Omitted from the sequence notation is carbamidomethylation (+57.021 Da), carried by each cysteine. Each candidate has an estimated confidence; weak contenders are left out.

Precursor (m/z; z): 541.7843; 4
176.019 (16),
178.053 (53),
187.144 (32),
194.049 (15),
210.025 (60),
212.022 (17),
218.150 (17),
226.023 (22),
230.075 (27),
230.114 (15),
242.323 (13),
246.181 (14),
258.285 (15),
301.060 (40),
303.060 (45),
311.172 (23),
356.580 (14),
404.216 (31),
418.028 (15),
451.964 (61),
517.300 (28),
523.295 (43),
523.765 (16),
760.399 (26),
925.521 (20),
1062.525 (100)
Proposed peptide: VTQKELGKYEVEDQIDAAK (confidence 0.60); other (confidence 0.40)
Identified fragments:
176.019 (16) [?],
178.053 (53) [?],
187.144 (32) [?],
194.049 (15) [?],
210.025 (60) [?],
212.022 (17) [?],
218.150 (17) [y_2],
226.023 (22) [?],
230.075 (27) [?],
230.114 (15) [?],
242.323 (13) [?],
246.181 (14) [?],
258.285 (15) [?],
301.060 (40) [?],
303.060 (45) [?],
311.172 (23) [b_3-H2O],
356.580 (14) [?],
404.216 (31) [y_4],
418.028 (15) [?],
451.964 (61) [?],
517.300 (28) [y_5],
523.295 (43) [?],
523.765 (16) [?],
760.399 (26) [y_7],
925.521 (20) [?],
1062.525 (100) [?]

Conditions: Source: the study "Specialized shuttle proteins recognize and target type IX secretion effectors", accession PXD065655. Sampled organism(s): Flavobacterium johnsoniae. The study asks which PorP/SprF-like shuttle proteins recognize Type B C-terminal domains (CTDs) of type IX secretion substrates in Flavobacterium johnsoniae. Strains producing sfGFP fused to various CTDs, or periplasmic sfGFP as a control, were cross-linked and anti-GFP pull-downs were analysed by label-free quantitative proteomics, with three biological replicates each injected three times. Recorded for this sample: strain: CJ1827 (streptomycin-resistant derivative of ATCC 17061); material: cell lysate; medium: Casitone Yeast Extract (CYE); extract: anti-GFP co-immunoprecipitation after DSSO cross-linking. enzyme=trypsin. The spectra were recorded on Q Exactive Plus. Fragment peaks have been charge-reduced to 1+ wherever their charge could be determined.